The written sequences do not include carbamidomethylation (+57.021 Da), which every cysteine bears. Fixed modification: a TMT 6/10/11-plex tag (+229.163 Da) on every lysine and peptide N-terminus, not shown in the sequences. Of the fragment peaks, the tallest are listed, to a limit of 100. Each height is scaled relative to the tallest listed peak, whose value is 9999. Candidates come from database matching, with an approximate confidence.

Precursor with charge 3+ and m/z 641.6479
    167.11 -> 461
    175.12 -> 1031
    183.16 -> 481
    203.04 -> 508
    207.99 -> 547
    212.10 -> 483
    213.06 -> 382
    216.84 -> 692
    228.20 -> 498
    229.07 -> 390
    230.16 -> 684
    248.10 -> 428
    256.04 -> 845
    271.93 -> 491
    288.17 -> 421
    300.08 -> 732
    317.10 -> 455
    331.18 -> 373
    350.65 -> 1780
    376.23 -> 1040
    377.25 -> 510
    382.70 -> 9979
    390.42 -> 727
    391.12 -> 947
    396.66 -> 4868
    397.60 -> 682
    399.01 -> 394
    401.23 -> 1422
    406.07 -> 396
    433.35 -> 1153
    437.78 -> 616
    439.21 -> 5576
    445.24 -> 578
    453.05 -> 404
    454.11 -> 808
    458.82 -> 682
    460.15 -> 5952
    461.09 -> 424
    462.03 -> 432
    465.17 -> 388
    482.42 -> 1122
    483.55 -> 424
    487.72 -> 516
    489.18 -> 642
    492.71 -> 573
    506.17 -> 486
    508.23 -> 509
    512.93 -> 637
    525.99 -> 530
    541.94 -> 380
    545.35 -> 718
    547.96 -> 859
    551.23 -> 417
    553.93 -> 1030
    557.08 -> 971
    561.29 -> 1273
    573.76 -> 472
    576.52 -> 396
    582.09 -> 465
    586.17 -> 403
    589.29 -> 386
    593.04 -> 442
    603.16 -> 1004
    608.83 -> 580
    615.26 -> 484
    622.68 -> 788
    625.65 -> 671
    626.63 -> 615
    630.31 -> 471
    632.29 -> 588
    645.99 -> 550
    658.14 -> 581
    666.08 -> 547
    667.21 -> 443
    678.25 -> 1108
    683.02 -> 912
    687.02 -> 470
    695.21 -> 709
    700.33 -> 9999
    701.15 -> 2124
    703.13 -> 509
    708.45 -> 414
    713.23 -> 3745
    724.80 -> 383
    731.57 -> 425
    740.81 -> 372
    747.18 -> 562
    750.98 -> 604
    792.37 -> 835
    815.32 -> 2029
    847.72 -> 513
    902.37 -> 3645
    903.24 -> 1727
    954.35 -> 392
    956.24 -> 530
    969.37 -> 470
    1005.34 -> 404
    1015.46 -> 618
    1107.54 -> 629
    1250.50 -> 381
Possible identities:
  TEPSS[+79.9663]PLSDPSDIIR | more likely than not
  TEPS[+79.9663]SPLSDPSDIIR | less likely
The site of the modification is ambiguous.
Protein: Zinc finger and BTB domain-containing protein 21 (ZBTB21, Q9ULJ3)
Species: Homo sapiens
Observed mass: 1921.922 Da
Labelled peaks for the leading candidate: y1 (175.12) | y2 (288.17) | y3 (401.23) | y5 (603.16) | y6 (700.33) | y6++ (350.65) | y7 (815.32) | y8 (902.37) | y9 (1015.46) | y9++ (508.23) | b1 (331.18) | b2 (460.15) | y10-H2O++ (547.96) | b3 or y10++ (557.08) | b5-H3PO4 or b12-H3PO4++ (713.23) | b2 isotope (461.09) | y6 isotope (701.15) | y8 isotope (903.24)

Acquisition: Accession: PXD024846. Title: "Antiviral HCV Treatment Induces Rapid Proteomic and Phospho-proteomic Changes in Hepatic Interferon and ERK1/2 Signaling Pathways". The biological material was derived from Homo sapiens. Conditions of this sample: material: liver biopsy; clinical group: chronic hepatitis C virus infection; treatment: before and after direct-acting antiviral therapy mixed in TMT plex. The measurements were made on Orbitrap Fusion. Fragment m/z values are accurate only to about 0.5.